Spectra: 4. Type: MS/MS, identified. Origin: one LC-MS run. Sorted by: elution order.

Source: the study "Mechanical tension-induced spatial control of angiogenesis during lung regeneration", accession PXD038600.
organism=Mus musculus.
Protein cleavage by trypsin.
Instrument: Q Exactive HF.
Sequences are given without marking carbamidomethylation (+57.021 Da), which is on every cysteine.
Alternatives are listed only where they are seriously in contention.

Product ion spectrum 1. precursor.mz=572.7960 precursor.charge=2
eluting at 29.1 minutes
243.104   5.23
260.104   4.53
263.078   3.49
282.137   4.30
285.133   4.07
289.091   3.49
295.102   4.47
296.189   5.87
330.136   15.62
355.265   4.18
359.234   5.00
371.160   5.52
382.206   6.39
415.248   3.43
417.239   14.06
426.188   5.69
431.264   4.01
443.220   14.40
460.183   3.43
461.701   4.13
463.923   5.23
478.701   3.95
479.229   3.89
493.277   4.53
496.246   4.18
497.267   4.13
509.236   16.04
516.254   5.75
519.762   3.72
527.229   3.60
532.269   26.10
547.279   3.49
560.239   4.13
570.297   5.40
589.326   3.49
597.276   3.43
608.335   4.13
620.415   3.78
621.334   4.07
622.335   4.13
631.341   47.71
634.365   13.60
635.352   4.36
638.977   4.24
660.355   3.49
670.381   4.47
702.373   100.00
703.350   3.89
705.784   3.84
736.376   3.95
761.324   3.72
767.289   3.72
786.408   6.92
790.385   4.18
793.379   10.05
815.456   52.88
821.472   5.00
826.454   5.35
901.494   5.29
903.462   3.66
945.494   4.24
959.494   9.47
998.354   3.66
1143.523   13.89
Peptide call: SGGQLAVDELR (very high, 99%)
Precursor mass error: -9.6 ppm; Bond coverage: 5 of 10; From protein: Ciliary rootlet coiled-coil protein 2 (Crocc2, F6XLV1); Residues: 347-357; Taxon: Mus musculus; Residues whose order the peaks leave open: S1-Q4, E9-R11
Fragment matches: 330.136 is b4 | 417.239 is y3 | 426.188 is b5-17 | 443.220 is b5 | 496.246 is b6-18 | 532.269 is y4 | 631.341 is y5 | 702.373 is y6 | 815.456 is y7

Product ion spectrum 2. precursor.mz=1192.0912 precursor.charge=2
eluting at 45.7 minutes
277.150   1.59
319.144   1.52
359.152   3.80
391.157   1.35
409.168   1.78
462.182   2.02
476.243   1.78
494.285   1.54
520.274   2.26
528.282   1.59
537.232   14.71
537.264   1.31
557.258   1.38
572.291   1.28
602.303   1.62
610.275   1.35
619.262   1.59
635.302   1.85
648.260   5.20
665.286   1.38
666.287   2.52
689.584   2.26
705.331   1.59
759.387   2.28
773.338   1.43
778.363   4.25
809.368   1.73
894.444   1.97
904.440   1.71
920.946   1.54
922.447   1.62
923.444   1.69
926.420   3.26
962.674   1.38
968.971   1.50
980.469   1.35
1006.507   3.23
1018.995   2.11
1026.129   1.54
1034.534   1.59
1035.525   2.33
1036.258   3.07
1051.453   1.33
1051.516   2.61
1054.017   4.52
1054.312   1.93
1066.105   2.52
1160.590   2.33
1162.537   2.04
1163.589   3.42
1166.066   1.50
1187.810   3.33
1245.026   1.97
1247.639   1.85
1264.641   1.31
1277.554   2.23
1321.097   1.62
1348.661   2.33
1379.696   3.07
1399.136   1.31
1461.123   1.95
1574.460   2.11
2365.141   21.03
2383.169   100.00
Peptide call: YLATADSSLLQTNNLLQQM(+15.99)DK (very high, 99%)
Precursor mass error: -2.5 ppm; Bond coverage: 12 of 20; From protein: Laminin subunit alpha-3 (Lama3, Q61789); Residues: 2080-2100; Taxon: Mus musculus; Residues whose order the peaks leave open: Y1-L2, A3-A5, N13-L15, M19-K21
Fragment matches: 277.150 is b2 | 359.152 is int(ATAD) | 391.157 is y3-18 | 409.168 is y3 | 520.274 is b5 | 537.232 is y4 | 635.302 is b6 | 648.260 is y5-17 | 665.286 is y5 | 778.363 is y6 | 809.368 is b8 | 904.440 is b9-18 | 922.447 is b9 | 923.444 is y16-18^2 | 1035.525 is b10 | 1054.017 is y19^2 | 1163.589 is b11 | 1247.639 is b12-17 | 1264.641 is b12 | 1348.661 is y11 | 2383.169 is p

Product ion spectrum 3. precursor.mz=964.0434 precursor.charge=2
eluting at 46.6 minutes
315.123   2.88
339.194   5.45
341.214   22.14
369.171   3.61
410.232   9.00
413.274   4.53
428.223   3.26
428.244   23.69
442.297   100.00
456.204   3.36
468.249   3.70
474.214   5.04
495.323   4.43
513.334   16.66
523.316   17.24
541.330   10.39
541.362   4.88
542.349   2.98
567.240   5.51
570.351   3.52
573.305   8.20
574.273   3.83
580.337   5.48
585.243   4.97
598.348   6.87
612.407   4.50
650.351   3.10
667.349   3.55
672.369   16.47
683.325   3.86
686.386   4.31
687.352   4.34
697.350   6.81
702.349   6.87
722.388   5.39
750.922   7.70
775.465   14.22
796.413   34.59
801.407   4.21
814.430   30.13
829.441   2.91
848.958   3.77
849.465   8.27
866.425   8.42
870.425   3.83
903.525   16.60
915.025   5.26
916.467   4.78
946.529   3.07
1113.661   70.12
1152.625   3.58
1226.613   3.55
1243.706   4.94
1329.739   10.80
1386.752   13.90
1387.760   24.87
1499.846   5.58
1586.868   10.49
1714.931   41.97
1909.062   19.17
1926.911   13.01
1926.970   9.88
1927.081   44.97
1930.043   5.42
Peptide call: VLQSLGSEPIQYAVPVVK (very high, 99%)
Precursor mass error: -5.4 ppm; Bond coverage: 11 of 17; From protein: Unconventional myosin-Ic (Myo1c, Q9WTI7); Residues: 910-927; Taxon: Mus musculus; Residues whose order the peaks leave open: V1-L2, S7-E8, P9-I10, P15-K18
Fragment matches: 341.214 is b3 | 410.232 is b4-18 | 428.244 is b4 | 442.297 is y4 | 513.334 is a5 | 523.316 is b5-18 | 541.330 is b5 | 541.362 is y5 | 580.337 is b6-18 | 598.348 is b6 | 612.407 is y6 | 672.369 is int(PIQYAV) | 775.465 is y7 | 796.413 is b8-18 | 814.430 is b8 | 848.958 is y16-18^2 | 849.465 is y16-17^2 | 903.525 is y8 | 1113.661 is y10 | 1152.625 is b11 | 1329.739 is y12 | 1386.752 is b13 | 1499.846 is y14 | 1586.868 is y15 | 1714.931 is y16 | 1927.081 is p

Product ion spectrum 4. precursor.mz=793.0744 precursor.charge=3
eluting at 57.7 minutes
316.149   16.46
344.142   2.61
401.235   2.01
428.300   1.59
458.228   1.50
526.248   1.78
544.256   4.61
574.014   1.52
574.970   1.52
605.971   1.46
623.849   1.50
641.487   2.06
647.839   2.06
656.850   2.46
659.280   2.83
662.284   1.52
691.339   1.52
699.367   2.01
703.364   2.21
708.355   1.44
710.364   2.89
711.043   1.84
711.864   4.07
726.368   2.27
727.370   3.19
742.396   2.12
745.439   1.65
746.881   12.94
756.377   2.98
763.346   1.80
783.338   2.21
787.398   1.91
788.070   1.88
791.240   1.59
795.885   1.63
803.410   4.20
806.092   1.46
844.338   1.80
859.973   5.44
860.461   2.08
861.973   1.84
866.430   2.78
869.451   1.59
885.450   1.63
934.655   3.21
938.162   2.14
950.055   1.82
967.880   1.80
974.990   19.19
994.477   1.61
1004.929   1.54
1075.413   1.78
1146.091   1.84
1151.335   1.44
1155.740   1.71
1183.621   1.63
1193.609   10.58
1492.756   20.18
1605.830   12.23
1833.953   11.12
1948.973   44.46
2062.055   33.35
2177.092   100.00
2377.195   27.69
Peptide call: SLDLDSIIAEVKAQYEDIAQR (high, 90%)
Precursor mass error: -6.7 ppm; Bond coverage: 5 of 20; Residues whose order the peaks leave open: S1-L2, S6-Q14, Y15-R21
Fragment matches: 316.149 is b3 | 344.142 is int(DLD) | 526.248 is b5-18 | 544.256 is b5 | 726.368 is b7-18 | 742.396 is b14^2 | 787.398 is p-17^3 | 974.990 is y17^2 | 1833.953 is y16 | 1948.973 is y17 | 2062.055 is y18 | 2177.092 is y19 | 2377.195 is p